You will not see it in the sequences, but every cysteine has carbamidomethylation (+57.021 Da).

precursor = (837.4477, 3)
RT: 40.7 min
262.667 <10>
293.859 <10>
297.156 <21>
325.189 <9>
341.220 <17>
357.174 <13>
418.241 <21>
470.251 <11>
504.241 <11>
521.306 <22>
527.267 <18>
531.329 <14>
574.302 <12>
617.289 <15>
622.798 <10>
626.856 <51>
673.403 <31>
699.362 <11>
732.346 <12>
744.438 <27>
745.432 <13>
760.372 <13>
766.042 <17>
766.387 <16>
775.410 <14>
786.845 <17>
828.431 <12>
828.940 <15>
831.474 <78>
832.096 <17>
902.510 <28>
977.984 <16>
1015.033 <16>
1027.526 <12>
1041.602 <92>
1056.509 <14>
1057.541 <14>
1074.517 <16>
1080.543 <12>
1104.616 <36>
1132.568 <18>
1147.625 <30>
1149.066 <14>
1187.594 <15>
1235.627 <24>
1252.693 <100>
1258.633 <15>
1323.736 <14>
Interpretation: AATALGAATCWLAPNPLSAAALSVGR
Chance of being right: 90%
Next best: none close
PTMs: only the fixed ones
Elemental formula: C110H180N32O33S
Theoretical neutral mass: 2509.3111 Da
Mass error: +4.0 ppm
Bond coverage: 9 of 25
Neutral mass: 2509.321 Da
Residues the ladder does not order: A1-W11, P14-N15, P16-L17, S23-R26
Identified fragments:
262.667 <10> unassigned
293.859 <10> unassigned
297.156 <21> b4-H2O
325.189 <9> int(NPL)
341.220 <17> unassigned
357.174 <13> unassigned
418.241 <21> y4
470.251 <11> unassigned
504.241 <11> unassigned
521.306 <22> y11++
527.267 <18> unassigned
531.329 <14> y5
574.302 <12> unassigned
617.289 <15> unassigned
622.798 <10> unassigned
626.856 <51> y13++
673.403 <31> y7
699.362 <11> unassigned
732.346 <12> unassigned
744.438 <27> y8
745.432 <13> unassigned
760.372 <13> unassigned
766.042 <17> unassigned
766.387 <16> unassigned
775.410 <14> unassigned
786.845 <17> unassigned
828.431 <12> unassigned
828.940 <15> unassigned
831.474 <78> y9
832.096 <17> unassigned
902.510 <28> unassigned
977.984 <16> unassigned
1015.033 <16> unassigned
1027.526 <12> unassigned
1041.602 <92> y11
1056.509 <14> b11-H2O
1057.541 <14> unassigned
1074.517 <16> b11
1080.543 <12> unassigned
1104.616 <36> unassigned
1132.568 <18> unassigned
1147.625 <30> unassigned
1149.066 <14> unassigned
1187.594 <15> b12
1235.627 <24> unassigned
1252.693 <100> y13
1258.633 <15> b13
1323.736 <14> y14

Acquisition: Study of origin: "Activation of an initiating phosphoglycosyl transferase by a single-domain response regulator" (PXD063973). Sample source (organism): Myxococcus xanthus DK 1622. Experimental condition: strain: DK1622 background; material: cells. Cleavage enzyme: trypsin. Fragmentation by HCD; spectra measured on Orbitrap Exploris 480.